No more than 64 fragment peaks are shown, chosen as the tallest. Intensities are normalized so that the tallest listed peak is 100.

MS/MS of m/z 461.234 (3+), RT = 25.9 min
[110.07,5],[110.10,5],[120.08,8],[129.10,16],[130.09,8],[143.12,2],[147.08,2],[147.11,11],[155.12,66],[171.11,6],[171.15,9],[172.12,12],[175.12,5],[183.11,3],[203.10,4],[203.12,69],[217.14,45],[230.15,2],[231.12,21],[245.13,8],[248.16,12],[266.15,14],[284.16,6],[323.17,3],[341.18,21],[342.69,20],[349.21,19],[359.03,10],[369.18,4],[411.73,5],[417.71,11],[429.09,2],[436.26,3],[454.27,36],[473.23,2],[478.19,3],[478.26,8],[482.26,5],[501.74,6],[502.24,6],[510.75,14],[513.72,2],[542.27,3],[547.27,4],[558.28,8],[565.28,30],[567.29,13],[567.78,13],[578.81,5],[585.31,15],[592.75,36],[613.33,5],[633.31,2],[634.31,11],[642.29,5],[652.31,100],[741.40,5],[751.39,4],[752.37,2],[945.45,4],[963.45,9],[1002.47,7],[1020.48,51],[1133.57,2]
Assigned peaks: 147.11 [y1 +K], 248.16 [y2 +T], 349.21 [y3 +T], 565.28 [y5 +SE], 652.31 [y6 +S], 751.39 [y7 +V], 231.12 [b2 +VM], 129.10 [y1-18], 130.09 [y1-17], 230.15 [y2-18], 547.27 [y5-18], 634.31 [y6-18], 417.71 [y8-18^2+], 1020.48 [y10-18], 510.75 [y10-18^2+], 1133.57 [y11-18], 567.29 [y11-18^2+], 567.78 [y11-17^2+], 633.31 [y12-17^2+], 203.12 [a2], 143.12 [internal LG-28], 171.11 [internal LG], 203.10 [internal TT], 217.14 [internal ML-28], 245.13 [internal ML]
Proposed peptides:
- VMLGETVSSETTK, 0.99
Mods: none
Elemental formula: C57H100N14O23S
Calculated monoisotopic mass: 1380.6806 Da
Share of listed intensity explained: 56%
Source protein: E3 ubiquitin-protein ligase E3D (UBE3D, Q7Z6J8)
Location: 214-226
Species: Homo sapiens
Observed mass: 1380.680 Da
Order not shown by the fragments: V1-M2, L3-T6, S9-E10

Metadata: The sample was taken from Homo sapiens. The protease here was trypsin. The technique used to fragment the peptides was HCD.